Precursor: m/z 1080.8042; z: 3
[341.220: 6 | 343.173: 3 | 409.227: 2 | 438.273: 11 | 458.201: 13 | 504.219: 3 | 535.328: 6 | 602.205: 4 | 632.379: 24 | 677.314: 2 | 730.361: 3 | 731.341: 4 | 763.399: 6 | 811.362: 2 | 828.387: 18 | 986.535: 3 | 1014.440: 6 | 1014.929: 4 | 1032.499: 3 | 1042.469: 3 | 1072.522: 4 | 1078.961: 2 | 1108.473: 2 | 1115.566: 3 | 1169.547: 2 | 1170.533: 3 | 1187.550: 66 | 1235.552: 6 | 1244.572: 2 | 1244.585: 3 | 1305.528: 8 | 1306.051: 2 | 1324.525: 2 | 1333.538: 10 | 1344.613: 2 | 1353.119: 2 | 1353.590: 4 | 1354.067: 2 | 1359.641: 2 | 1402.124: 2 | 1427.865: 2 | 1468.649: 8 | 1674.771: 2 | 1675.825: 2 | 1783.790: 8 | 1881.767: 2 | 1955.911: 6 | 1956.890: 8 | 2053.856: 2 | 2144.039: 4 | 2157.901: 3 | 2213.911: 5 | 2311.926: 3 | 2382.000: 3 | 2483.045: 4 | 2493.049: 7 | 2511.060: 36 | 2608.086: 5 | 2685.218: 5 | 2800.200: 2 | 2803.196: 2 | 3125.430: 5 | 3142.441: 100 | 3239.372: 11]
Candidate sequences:
1. RADDFPVRDDPS[Phospho]DVTDEDEGPAEPPPPPK	strong
Modified residues: phosphorylation on S12
Theoretical neutral mass: 3239.3932 Da
Matched intensity: 49%
Bonds covered: 13 of 28
From protein: Rab-like protein 6 (RABL6, Q3YEC7)
Position in protein: 585-613
Neutral mass: 3239.391 Da
Order not fixed by the main ion series: R1-D3, F5-D9, P11-D13, V14-D16, E17-D18, P21-E23, P27-K29
Marked peaks:
y3	341.220
y4	438.273
y5	535.328
y6	632.379
y10	986.535
y11	1115.566
y13	1359.641
y16	1674.771
y19	2053.856
b3	343.173
b4	458.201
b9	1072.522
b10	1187.550
b16	1881.767
b20	2311.926
y19-H3PO4	1955.911
y25-H3PO4	2685.218
b10-H2O	1169.547
b10-NH3	1170.533
b12-H3PO4^2+	677.314
b13-H3PO4	1468.649
b16-H3PO4	1783.790
b18-H3PO4^2+	1014.440
b19-H3PO4^2+	1078.961
b20-H3PO4	2213.911
b22-H3PO4	2382.000
b23-H3PO4	2511.060
b24-H3PO4	2608.086

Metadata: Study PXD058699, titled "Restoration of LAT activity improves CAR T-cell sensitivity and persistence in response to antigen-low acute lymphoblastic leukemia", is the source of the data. In terms of species, the sample is from Homo sapiens. The proteins had been digested by trypsin. MS used: Q Exactive HF-X. Peaks come from MaxQuant's processed lists, in which most multiply charged fragments are given as 1+.